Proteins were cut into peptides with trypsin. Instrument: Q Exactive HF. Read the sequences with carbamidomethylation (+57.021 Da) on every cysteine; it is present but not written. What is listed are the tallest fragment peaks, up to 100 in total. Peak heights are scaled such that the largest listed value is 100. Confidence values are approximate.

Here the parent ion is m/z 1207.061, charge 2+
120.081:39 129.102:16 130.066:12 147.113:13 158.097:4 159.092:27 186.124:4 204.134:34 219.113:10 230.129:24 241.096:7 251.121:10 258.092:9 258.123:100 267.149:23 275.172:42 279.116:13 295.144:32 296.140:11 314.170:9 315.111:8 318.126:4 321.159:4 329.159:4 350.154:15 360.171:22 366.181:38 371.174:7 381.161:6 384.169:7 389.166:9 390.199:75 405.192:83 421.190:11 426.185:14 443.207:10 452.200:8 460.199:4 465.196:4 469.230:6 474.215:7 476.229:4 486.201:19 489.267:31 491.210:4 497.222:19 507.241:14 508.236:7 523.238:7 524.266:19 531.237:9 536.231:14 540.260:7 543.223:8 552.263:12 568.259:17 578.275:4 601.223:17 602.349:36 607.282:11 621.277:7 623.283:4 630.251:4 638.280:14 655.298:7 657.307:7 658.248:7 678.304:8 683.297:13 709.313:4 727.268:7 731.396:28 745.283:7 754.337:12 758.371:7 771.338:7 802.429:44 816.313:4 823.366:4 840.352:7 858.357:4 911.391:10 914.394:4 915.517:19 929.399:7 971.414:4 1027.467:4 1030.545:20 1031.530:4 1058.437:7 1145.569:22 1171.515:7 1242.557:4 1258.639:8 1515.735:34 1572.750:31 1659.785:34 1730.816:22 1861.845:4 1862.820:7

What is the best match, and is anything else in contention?
WAFFMASGPCLDDIAELVDAGK
Certainty: firm, 99%
Could also be: nothing close

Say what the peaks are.
147.113	y1
204.134	y2
275.172	y3
390.199	y4
489.267	y5
602.349	y6
731.396	y7
802.429	y8
915.517	y9
1030.545	y10
1145.569	y11
1258.639	y12
1515.735	y14
758.371	y14²⁺
1572.750	y15
1659.785	y16
1730.816	y17
1861.845	y18
258.123	b2
405.192	b3
552.263	b4
683.297	b5
754.337	b6
129.102	y1-H2O
186.124	y2-H2O
823.366	b7-H2O
230.129	a2
524.266	a4
219.113	int(AF)
251.121	int(FM-CO)
258.092	int(PC)
267.149	int(FF-CO)
279.116	int(FM)
295.144	int(FF)
314.170	int(IAE)
315.111	int(GPC)
350.154	int(FMA)
366.181	int(AFF)
371.174	int(PCL)
426.185	int(FFM)
486.201	int(PCLD)
497.222	int(AFFM)
120.081	immonium F
159.092	immonium W

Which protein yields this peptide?
NAD(P)H oxidoreductase RTN4IP1, mitochondrial (RTN4IP1, Q8WWV3), residues 340 to 361.